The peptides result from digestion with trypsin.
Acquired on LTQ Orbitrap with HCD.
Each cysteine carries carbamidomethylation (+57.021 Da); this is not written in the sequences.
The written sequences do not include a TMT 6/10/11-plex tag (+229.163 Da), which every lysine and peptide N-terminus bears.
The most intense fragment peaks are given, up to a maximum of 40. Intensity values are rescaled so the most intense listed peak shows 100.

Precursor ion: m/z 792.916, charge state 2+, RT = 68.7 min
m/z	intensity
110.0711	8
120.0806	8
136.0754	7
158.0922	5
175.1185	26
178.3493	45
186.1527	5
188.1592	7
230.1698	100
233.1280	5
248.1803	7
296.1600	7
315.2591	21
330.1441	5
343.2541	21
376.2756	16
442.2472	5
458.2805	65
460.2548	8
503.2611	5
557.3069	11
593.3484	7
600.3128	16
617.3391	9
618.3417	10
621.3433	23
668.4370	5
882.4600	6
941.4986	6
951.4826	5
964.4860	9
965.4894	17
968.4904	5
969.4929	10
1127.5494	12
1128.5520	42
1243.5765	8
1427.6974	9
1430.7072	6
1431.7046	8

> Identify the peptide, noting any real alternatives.
1) IDYPYSPPTFR - 99%

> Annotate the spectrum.
y1 at 175.1185 | y5 at 617.3391 | y8 at 964.4860 | y9 at 1127.5494 | b1 at 343.2541 | b2 at 458.2805 | b3 at 621.3433 | b6 at 968.4904 | y1-NH3 at 158.0922 | y4-NH3 at 503.2611 | y5-NH3 at 600.3128 | a1 at 315.2591 | a3 at 593.3484 | internal PPT at 296.1600 | immonium F at 120.0806 | immonium Y at 136.0754 | whole tag at 230.1698

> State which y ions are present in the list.
y1, y5, y8 and y9.

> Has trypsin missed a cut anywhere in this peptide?
No, none.

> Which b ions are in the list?
b1, b2, b3 and b6.